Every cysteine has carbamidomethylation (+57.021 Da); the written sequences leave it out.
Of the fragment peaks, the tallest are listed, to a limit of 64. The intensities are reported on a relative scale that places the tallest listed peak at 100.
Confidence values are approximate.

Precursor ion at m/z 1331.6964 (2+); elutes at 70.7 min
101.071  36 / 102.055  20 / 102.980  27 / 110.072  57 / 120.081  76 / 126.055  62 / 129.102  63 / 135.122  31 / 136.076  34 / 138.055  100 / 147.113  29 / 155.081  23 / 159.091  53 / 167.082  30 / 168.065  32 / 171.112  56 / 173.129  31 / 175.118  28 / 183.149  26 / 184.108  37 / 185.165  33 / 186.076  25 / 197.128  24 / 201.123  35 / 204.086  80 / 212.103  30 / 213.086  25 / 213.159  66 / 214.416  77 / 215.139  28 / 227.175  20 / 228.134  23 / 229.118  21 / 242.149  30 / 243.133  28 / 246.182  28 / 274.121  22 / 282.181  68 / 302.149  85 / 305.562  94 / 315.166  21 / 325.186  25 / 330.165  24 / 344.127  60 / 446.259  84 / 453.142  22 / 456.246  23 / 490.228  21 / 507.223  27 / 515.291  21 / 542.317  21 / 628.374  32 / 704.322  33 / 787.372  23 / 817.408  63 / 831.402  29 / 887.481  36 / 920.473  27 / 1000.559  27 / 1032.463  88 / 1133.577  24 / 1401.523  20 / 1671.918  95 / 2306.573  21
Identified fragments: 147.113 = y1, 246.182 = y2, 446.259 = y4, 887.481 = y8, 1000.559 = y9, 1671.918 = y16, 213.159 = b2, 542.317 = b5, 129.102 = y1-H2O, 282.181 = b3-H2O, 185.165 = a2, 102.055 = Imm-E
Top hit: LVSLETSCTPSTTTAILDNLVAEVK
Match confidence: 90%
Alternative assignments: none
Modified residues: only the fixed ones | Theoretical neutral mass: 2661.3783 Da | Backbone bonds with an ion: 8 of 24 | Protein match: EMILIN-3 (Emilin3, P59900) | Observed mass: 2661.378 Da | Residues the ladder does not order: L1-V2, S3-E5, T6-T9, P10-I16, D18-V21, A22-E23

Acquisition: organism=Mus musculus. Recorded for this sample: treatment: pulsed SILAC heavy lysine diet. Proteins were cut into peptides with trypsin. Fragmented using HCD.